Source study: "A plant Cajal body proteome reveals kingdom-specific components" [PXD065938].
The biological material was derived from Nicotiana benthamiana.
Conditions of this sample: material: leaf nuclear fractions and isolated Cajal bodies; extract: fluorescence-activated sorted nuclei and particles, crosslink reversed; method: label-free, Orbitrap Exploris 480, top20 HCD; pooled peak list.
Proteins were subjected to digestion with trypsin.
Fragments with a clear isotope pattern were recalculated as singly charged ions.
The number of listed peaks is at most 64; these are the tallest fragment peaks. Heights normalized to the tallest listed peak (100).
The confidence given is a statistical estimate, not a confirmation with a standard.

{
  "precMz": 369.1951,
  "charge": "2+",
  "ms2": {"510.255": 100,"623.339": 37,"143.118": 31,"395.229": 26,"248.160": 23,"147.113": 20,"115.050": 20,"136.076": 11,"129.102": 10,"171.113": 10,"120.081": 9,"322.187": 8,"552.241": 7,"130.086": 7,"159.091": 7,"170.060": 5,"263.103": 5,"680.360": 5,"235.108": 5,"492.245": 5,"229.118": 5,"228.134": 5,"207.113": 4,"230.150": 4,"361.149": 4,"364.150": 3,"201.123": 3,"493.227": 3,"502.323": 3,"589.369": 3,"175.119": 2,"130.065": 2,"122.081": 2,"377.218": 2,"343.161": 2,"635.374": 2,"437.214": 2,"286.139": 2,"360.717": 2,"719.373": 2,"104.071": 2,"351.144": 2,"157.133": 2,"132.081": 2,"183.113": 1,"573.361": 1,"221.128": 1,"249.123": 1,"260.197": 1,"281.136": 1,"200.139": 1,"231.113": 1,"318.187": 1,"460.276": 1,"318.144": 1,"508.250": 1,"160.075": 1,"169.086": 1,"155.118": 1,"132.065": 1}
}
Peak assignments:
147.113,y1
248.160,y2
395.229,y3
510.255,y4
623.339,y5
680.360,y6
115.050,b2
228.134,b3
343.161,b4
129.102,y1-H2O
130.086,y1-NH3
230.150,y2-H2O
377.218,y3-H2O
492.245,y4-H2O
493.227,y4-NH3
200.139,a3
143.118,GL-CO internal
171.113,GL internal
201.123,LD-CO internal
221.128,FT-CO internal
229.118,LD internal
231.113,FT-H2O internal
235.108,DF-CO internal
249.123,FT internal
263.103,DF internal
286.139,GLD internal
364.150,DFT internal
120.081,F immonium
Suggested sequence: GGLDFTK
Probability: 0.95
Molecular formula: C33H52N8O11 | Calculated monoisotopic mass: 736.3756 Da | Precursor error: +0.1 ppm | Share of listed intensity explained: 80% | Bonds covered: 6 of 6 | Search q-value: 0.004 | Neutral mass: 736.376 Da